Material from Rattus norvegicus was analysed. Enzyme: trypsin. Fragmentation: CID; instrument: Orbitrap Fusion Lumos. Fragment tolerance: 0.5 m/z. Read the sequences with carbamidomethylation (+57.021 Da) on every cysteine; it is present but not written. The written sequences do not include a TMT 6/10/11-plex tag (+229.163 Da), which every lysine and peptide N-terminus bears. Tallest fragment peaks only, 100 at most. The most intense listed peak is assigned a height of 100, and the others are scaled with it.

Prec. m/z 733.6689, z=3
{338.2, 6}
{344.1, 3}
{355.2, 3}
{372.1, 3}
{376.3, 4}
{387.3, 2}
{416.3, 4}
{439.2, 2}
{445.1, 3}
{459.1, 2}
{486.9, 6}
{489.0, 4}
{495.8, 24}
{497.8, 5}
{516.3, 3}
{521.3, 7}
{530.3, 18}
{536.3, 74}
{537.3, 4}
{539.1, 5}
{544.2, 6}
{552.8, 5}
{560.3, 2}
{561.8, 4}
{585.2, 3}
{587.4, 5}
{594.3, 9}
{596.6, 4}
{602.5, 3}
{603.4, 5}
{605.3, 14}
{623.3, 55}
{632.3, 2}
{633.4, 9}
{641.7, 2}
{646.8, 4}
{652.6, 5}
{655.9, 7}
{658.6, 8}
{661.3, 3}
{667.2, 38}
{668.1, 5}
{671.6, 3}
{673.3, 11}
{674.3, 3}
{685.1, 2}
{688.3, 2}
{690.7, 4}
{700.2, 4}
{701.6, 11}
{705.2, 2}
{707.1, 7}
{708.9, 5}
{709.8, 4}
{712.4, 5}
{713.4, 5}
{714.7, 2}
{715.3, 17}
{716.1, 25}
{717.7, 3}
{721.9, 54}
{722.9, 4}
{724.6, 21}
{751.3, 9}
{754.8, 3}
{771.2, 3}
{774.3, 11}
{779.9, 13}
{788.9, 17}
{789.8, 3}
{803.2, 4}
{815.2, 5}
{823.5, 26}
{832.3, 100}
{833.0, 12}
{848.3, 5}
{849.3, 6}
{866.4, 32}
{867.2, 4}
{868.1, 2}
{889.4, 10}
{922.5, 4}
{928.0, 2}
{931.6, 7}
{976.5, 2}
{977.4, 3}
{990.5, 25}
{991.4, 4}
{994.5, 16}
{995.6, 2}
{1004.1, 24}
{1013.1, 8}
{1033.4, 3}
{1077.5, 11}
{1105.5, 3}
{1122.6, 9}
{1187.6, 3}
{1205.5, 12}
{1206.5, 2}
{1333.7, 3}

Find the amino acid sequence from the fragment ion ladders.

A precursor at m/z 733.6689 with charge 3+ means a neutral mass of 2197.985 Da.

y series, reading in from the C-terminus, initial value water plus a proton (19.018):
y2 338.2: +319.2 = a gap (could be R + Y, in either order)
y3 439.2: +101.0 = T
y4 536.3: +97.1 = P
y5 623.3: +87.0 = S
y6 751.3: +128.0 = Q
y7 866.4: +115.1 = D
y8 994.5: +128.1 = Q
y9 1122.6: +128.1 = Q
Intact peptide (MH+) less the final y ion: 1076.4 = an unread stretch

b series, read from the N-terminus, beginning at a proton (1.007):
b ion 416.3: +415.3 = a gap (could be W, or A + D, or E + G, or S + V, after taking off the terminal +229.16, in either order)
b ion 544.2: +127.9 = Q
b ion 673.3: +129.1 = E
b ion 774.3: +101.0 = T
b ion 889.4: +115.1 = D
b ion 990.5: +101.1 = T
b ion 1077.5: +87.0 = S
b ion 1205.5: +128.0 = Q
b ion 1333.7: +128.2 = Q

The steps fix [gap 415.3]QETDTSQQDQSPT[gap 319.2], where a mass stands for residues that they leave open.

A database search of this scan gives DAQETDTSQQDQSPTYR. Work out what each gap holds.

Gap 415.3 -> [TMT6plex]-DA (415.227)
Gap 319.2 -> YR (319.164)
Its calculated mass is 2197.993 Da, and the precursor gives 2197.985.

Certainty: 99%
Fragment matches: 338.2 [y2]; 439.2 [y3]; 536.3 [y4]; 623.3 [y5]; 751.3 [y6]; 866.4 [y7]; 994.5 [y8]; 497.8 [y8^2]; 1122.6 [y9]; 561.8 [y9^2]; 928.0 [y16^2]; 416.3 [b2]; 544.2 [b3]; 673.3 [b4]; 774.3 [b5]; 889.4 [b6]; 990.5 [b7]; 495.8 [b7^2]; 1077.5 [b8]; 1205.5 [b9]; 1333.7 [b10]; 667.2 [b10^2]; 724.6 [b11^2]; 788.9 [b12^2]; 832.3 [b13^2]; 848.3 [y7-H2O]; 530.3 [b8-H2O^2]; 594.3 [b9-H2O^2]; 716.1 [b11-H2O^2]; 779.9 [b12-H2O^2]; 823.5 [b13-H2O^2]; 1004.1 [b16-H2O^2]; 516.3 [a3]; 605.3 [y10^2 or y5-H2O]; 537.3 [y4 isotope]; 674.3 [b4 isotope]; 991.4 [b7 isotope]; 995.6 [y8 isotope]; 1206.5 [b9 isotope]